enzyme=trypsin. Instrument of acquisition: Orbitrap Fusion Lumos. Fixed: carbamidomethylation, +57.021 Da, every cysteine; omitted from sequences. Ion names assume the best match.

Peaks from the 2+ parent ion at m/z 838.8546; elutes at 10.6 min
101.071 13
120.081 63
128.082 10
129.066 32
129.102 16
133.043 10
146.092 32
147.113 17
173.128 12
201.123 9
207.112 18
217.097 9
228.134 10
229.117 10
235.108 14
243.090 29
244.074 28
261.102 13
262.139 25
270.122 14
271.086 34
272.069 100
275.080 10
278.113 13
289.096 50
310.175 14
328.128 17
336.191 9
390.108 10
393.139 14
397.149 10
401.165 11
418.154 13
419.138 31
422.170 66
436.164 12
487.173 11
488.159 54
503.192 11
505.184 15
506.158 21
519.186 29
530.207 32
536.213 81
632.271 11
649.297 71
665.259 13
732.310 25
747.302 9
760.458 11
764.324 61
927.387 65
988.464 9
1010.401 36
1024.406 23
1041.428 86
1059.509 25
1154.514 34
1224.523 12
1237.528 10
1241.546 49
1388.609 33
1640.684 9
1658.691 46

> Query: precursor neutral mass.
1675.695 Da, the result of (m/z minus 1.00728) times 2.

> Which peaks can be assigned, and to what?
101.071 (a1); 120.081 (immonium F); 129.102 (y1-H2O); 133.043 (immonium C(cam)); 147.113 (y1); 173.128 (SL-CO internal); 201.123 (SL internal); 207.112 (FS-CO internal); 217.097 (FS-H2O internal); 228.134 (LN internal); 229.117 (DL internal); 235.108 (FS internal); 261.102 (a2); 262.139 (y2); 271.086 (b2-H2O); 272.069 (b2-NH3); 275.080 (NC internal); 278.113 (NY internal); 289.096 (b2); 390.108 (NCD internal); 393.139 (NYD internal); 418.154 (b3-H2O); 419.138 (b3-NH3); 422.170 (y3); 436.164 (b3); 503.192 (DLNC internal); 505.184 (b4-H2O); 519.186 (y4-NH3); 536.213 (y4); 632.271 (y5-NH3); 649.297 (y5); 732.310 (b6-H2O); 747.302 (y6-NH3); 764.324 (y6); 927.387 (y7); 1010.401 (b8-H2O); 1024.406 (y8-NH3); 1041.428 (y8); 1154.514 (y9); 1224.523 (y10-NH3); 1237.528 (b10-H2O); 1241.546 (y10); 1388.609 (y11)

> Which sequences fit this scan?
QCFSLNYDLNCDK
P(correct): 99%

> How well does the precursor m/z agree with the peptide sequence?
m/z calculated: 838.8558. Resulting error: -1.4 ppm.

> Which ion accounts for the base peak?
Ion b2-NH3 is the peak at m/z 272.069: the first 2 residues (QC), charge 1+ after loss of ammonia.